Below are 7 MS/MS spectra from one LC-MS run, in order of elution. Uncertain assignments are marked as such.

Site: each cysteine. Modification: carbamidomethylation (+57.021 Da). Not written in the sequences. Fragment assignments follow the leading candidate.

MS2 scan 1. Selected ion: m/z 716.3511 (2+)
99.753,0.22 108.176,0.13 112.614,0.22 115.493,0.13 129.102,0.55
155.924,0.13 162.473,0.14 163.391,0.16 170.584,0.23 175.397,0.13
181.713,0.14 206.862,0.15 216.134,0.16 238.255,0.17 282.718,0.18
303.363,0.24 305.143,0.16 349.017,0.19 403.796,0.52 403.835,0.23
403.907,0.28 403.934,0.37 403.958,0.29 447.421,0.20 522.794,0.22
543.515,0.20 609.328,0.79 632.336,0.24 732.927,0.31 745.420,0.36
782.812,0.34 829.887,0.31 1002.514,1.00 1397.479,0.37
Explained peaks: nothing assigned
Assignment: unassigned

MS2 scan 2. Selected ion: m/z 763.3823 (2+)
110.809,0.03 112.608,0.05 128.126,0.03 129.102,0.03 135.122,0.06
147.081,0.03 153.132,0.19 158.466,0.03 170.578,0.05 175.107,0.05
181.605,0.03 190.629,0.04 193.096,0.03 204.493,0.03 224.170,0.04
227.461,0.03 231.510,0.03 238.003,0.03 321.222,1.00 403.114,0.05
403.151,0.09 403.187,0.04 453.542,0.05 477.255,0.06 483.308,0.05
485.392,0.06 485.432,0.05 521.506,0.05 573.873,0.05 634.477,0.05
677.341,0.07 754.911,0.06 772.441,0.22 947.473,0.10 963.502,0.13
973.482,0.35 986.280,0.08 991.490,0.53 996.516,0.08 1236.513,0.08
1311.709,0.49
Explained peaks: nothing assigned
Assignment: unidentified

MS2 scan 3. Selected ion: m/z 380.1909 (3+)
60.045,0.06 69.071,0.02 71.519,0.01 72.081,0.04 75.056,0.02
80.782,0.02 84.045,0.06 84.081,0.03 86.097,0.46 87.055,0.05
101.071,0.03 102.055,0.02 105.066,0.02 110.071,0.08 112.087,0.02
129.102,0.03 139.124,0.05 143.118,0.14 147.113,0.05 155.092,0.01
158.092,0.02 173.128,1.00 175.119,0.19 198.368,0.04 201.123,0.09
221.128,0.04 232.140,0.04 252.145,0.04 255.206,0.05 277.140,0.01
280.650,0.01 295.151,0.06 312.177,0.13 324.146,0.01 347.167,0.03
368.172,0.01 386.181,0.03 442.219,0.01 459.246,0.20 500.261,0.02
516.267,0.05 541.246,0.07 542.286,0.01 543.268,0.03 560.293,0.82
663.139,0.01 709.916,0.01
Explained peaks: nothing assigned
Assignment: no peptide assigned

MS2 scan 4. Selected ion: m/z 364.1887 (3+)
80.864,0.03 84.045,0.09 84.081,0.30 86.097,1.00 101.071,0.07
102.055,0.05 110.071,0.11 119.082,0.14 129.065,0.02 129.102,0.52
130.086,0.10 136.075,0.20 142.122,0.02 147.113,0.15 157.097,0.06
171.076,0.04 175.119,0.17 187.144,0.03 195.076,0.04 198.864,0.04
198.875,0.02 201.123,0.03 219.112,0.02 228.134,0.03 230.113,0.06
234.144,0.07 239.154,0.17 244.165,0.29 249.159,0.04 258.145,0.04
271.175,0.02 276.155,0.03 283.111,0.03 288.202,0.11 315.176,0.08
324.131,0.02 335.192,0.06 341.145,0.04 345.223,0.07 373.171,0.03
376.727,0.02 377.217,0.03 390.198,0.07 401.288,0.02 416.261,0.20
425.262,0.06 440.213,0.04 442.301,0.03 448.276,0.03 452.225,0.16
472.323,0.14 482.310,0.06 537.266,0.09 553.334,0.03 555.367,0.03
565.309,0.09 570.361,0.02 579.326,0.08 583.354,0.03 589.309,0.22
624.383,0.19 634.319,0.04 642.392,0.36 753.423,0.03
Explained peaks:
147.113 y1
276.155 y2
390.198 y3
537.266 y4
634.319 y5
129.102 y1-H2O
130.086 y1-NH3
258.145 y2-H2O
373.171 y3-NH3
440.213 b4-NH3
84.045 imm(E-H2O)
84.081 imm(K-NH3)
102.055 imm(E)
Assignment: VKDNPFNEK
How sure: 90%

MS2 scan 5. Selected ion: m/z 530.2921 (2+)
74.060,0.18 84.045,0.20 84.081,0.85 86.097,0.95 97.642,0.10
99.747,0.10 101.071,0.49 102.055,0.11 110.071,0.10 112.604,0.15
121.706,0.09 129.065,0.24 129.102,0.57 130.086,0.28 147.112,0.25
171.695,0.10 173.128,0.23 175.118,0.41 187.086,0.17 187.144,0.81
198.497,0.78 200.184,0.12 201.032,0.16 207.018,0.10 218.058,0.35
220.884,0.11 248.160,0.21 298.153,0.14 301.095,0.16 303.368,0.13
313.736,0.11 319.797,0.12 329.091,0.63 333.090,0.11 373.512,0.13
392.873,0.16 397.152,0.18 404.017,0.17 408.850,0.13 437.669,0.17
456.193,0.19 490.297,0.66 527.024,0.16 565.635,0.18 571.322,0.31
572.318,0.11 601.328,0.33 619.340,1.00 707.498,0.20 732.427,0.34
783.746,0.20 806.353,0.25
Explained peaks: nothing assigned
Assignment: no reliable match

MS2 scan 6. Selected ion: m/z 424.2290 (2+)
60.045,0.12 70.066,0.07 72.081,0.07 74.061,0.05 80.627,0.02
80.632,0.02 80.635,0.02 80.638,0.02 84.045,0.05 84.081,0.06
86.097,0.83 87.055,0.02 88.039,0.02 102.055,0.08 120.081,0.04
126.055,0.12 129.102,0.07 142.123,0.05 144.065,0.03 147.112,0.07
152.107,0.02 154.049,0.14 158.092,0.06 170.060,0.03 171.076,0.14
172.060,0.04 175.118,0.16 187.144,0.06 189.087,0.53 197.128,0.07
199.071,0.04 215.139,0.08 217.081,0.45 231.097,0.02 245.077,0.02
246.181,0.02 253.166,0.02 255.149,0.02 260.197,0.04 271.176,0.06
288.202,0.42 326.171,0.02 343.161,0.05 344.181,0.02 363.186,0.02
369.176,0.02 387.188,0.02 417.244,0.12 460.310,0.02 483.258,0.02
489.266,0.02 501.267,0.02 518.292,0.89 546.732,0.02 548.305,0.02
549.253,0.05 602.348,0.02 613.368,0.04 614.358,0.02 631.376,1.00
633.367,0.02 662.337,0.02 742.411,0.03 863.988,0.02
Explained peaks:
175.118 y1
288.202 y2
417.244 y3
518.292 y4
631.376 y5
217.081 b2
158.092 y1-NH3
271.176 y2-NH3
501.267 y4-NH3
613.368 y5-H2O
742.411 y6-H2O
199.071 b2-H2O
60.045 a1
189.087 a2
187.144 internal IT-CO
197.128 internal IT-H2O
215.139 internal IT
231.097 internal TE
326.171 internal EIT-H2O
344.181 internal EIT
74.061 imm(T)
84.045 imm(E-H2O)
86.097 imm(L/I)
102.055 imm(E)
Assignment: SEITELR
How sure: 90%

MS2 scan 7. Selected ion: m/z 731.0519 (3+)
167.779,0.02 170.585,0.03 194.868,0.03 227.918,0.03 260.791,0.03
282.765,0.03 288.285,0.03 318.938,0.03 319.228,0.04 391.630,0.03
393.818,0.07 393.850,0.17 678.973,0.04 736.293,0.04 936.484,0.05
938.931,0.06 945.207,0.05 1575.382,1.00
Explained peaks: nothing assigned
Assignment: none found

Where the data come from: The sample was obtained from Schistosoma mansoni. Sample details: material: esophageal fragment of adult worm; time: adult, 45 days after mouse infection. Cleaved with trypsin. These spectra were measured on Q Exactive HF.